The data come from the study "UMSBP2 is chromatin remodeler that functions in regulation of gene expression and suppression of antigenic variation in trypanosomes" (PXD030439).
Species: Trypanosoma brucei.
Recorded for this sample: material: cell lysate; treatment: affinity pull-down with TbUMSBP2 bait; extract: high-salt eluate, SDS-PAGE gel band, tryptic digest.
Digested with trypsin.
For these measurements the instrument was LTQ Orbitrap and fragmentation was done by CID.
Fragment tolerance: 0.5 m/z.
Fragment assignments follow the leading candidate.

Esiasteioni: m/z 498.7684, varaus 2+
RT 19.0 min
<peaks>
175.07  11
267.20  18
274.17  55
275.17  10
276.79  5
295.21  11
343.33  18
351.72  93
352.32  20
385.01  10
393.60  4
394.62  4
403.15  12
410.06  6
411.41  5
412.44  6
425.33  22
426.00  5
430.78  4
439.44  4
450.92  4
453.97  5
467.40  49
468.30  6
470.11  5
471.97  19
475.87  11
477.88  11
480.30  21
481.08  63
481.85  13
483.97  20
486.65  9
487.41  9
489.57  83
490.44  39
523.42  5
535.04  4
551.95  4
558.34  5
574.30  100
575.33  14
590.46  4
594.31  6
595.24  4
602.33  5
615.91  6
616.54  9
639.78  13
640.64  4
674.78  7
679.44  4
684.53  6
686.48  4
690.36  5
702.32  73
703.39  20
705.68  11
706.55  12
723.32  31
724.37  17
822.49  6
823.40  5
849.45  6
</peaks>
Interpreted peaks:
y1 175.07
y2 274.17
y3 403.15
y5 574.30
y6 702.32
y6++ 351.72
y7 849.45
y7++ 425.33
b2 295.21
b4 480.30
b5 594.31
b6 723.32
b7 822.49
a2 267.20
p-H2O++ 489.57
y5 iso1 575.33
y6 iso1 703.39
b6 iso1 724.37
What it could be:
- FFKGNEVR, probability 99%
Molecular formula: C46H69N13O12 | Backbone bonds with an ion: 7 of 7 | Protein match: Elongation initiation factor 2 alpha subunit, putative (Tb03.27C5.290, Q57ZM2) | Location: 219-226 | Species: Trypanosoma brucei | Precursor neutral mass: 995.522 Da | Order not fixed by the main ion series: none